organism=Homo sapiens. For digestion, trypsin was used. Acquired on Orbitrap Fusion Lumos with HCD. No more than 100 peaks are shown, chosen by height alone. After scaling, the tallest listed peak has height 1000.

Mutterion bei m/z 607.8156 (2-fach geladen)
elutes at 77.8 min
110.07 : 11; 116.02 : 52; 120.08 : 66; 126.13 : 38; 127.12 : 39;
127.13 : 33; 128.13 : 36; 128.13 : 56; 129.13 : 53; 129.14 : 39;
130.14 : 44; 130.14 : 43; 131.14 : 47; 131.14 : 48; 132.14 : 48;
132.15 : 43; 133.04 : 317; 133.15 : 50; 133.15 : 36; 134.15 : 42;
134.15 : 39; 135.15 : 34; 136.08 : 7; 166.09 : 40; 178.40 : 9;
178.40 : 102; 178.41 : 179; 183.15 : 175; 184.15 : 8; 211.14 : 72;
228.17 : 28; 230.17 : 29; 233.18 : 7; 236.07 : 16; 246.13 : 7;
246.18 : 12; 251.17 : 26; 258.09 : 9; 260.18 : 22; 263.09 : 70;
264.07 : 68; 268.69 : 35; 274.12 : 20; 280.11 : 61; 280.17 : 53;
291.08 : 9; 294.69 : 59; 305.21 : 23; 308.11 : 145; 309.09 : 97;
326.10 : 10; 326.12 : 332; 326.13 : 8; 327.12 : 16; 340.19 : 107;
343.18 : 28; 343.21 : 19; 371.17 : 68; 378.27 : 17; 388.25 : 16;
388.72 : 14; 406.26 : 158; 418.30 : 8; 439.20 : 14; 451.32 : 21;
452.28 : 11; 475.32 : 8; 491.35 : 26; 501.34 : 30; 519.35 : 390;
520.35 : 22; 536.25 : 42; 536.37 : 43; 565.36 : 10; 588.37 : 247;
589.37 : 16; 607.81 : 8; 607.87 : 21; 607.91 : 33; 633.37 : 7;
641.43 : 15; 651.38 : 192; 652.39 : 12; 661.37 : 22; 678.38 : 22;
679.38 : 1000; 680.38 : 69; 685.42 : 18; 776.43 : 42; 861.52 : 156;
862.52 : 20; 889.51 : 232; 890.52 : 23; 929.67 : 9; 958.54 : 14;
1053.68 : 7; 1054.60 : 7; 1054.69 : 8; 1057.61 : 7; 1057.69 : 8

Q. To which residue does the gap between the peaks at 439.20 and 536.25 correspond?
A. Measured gap 97.05 versus residue mass 97.05: a match to proline (P).

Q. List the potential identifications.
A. [+304.2071]-TLC[+57.0215]PLC[+57.0215]F
Certainty: 99%

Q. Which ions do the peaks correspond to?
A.
m/z 166.09: y1
m/z 326.12: y2
m/z 439.20: y3
m/z 536.25: y4
m/z 406.26: b1
m/z 519.35: b2
m/z 679.38: b3
m/z 776.43: b4
m/z 889.51: b5
m/z 308.11: y2-H2O
m/z 501.34: b2-H2O
m/z 661.37: b3-H2O
m/z 378.27: a1
m/z 491.35: a2
m/z 651.38: a3
m/z 861.52: a5
m/z 183.15: internal-PL-CO
m/z 211.14: internal-PL
m/z 246.13: internal-LC[+57.0215]-CO
m/z 258.09: internal-C[+57.0215]P
m/z 274.12: internal-LC[+57.0215]
m/z 371.17: internal-LC[+57.0215]P
m/z 120.08: imm. F
m/z 133.04: imm. C(cam)
m/z 305.21: tag ion
m/z 126.13: tag reporter
m/z 127.12: tag reporter
m/z 127.13: tag reporter
m/z 128.13: tag reporter
m/z 128.13: tag reporter
m/z 129.13: tag reporter
m/z 129.14: tag reporter
m/z 130.14: tag reporter
m/z 130.14: tag reporter
m/z 131.14: tag reporter
m/z 131.14: tag reporter
m/z 132.14: tag reporter
m/z 132.15: tag reporter
m/z 133.15: tag reporter
m/z 133.15: tag reporter
m/z 134.15: tag reporter
m/z 134.15: tag reporter
m/z 135.15: tag reporter
m/z 184.15: internal-PL-CO 13C
m/z 327.12: y2 13C
m/z 520.35: b2 13C
m/z 652.39: a3 13C
m/z 680.38: b3 13C
m/z 862.52: a5 13C
m/z 890.52: b5 13C

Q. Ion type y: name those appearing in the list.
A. y1, y2, y3 and y4.

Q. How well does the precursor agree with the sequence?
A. Taking 607.8153 as the calculated m/z, the error equals +0.5 ppm.

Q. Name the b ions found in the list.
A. b1, b2, b3, b4 and b5.

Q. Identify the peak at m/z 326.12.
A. Peak at m/z 326.12, assigned y2: the last 2 residues (CF), charge 1+.